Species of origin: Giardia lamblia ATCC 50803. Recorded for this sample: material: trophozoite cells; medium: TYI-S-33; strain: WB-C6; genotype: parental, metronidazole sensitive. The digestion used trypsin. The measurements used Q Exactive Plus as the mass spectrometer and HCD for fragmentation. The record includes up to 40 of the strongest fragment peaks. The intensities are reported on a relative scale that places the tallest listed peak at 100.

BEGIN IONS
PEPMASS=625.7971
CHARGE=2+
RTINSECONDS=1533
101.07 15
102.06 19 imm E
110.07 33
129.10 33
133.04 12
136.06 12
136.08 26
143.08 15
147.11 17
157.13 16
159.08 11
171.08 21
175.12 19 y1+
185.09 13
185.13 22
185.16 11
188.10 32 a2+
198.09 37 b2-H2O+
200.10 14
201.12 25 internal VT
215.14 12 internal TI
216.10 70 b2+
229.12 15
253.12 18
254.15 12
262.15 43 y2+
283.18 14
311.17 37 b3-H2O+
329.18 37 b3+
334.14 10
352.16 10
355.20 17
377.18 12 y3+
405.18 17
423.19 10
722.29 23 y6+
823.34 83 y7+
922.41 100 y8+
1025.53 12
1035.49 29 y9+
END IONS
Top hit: NTIVTTEDDSR
Match probability: 0.99
Could also be: nothing close
Mods: none; Mass error: +0.8 ppm; Backbone bonds with an ion: 7 of 10; Source protein: Uncharacterized protein (GL50803_0024453, A8BGZ7); Position in protein: 249-259; Species: Giardia intestinalis; Neutral mass: 1249.580 Da; Order not shown by the fragments: N1-T2, T6-D8